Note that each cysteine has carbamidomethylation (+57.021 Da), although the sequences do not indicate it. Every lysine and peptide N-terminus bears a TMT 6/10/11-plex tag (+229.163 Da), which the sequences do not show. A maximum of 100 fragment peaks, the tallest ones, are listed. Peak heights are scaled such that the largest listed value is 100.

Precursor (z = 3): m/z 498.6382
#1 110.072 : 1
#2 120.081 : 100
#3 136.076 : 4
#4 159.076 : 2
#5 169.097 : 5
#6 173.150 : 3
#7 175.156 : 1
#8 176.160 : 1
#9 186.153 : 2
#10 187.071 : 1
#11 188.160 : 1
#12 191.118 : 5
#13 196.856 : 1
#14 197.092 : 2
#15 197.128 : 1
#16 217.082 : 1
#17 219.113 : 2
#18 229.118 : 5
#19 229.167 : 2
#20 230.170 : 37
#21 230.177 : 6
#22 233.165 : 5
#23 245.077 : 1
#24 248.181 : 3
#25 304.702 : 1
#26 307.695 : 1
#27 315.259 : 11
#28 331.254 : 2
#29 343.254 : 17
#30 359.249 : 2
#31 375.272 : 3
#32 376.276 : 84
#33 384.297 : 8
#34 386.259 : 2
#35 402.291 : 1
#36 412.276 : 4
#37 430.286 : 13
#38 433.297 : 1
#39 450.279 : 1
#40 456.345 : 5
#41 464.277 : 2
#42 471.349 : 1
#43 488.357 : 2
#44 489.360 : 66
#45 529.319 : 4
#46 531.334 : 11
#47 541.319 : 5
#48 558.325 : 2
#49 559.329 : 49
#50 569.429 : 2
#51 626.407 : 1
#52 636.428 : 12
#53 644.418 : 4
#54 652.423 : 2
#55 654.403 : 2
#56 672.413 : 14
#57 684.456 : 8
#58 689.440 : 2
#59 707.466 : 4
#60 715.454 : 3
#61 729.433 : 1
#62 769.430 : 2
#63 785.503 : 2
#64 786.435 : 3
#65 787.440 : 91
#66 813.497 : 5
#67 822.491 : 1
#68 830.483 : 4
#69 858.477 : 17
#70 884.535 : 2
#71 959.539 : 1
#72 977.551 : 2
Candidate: ISELDAFLK (very strong, 99%)
Mods: only the fixed ones
Formula: C64[13C]8H118N12[15N]2O19
Explained intensity: 84%
Bond coverage: 8 of 8
Taxon: Homo sapiens
Ions assigned: 120.08 is immonium F; 159.08 is DA-CO internal; 187.07 is DA internal; 191.12 is AF-CO internal; 217.08 is SE internal; 219.11 is AF internal; 229.12 is LD internal; 230.17 is whole tag; 315.26 is a1; 343.25 is b1; 359.25 is y1-NH3; 376.28 is y1; 402.29 is a2; 412.28 is b2-H2O; 430.29 is b2; 471.35 is y2-H2O; 489.36 is y2; 531.33 is a3; 541.32 is b3-H2O; 559.33 is b3; 636.43 is y3; 644.42 is a4; 654.40 is b4-H2O; 672.41 is b4; 707.47 is y4; 769.43 is b5-H2O; 787.44 is b5; 822.49 is y5; 830.48 is a6; 858.48 is b6

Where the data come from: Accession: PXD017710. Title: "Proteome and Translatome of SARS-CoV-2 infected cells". Sampled organism(s): Homo sapiens. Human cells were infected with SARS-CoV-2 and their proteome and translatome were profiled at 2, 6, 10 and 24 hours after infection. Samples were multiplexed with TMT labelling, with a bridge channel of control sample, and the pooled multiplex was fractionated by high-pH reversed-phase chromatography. Proteolysis: trypsin. Instrument used: Q Exactive HF. Fragmentation used: HCD.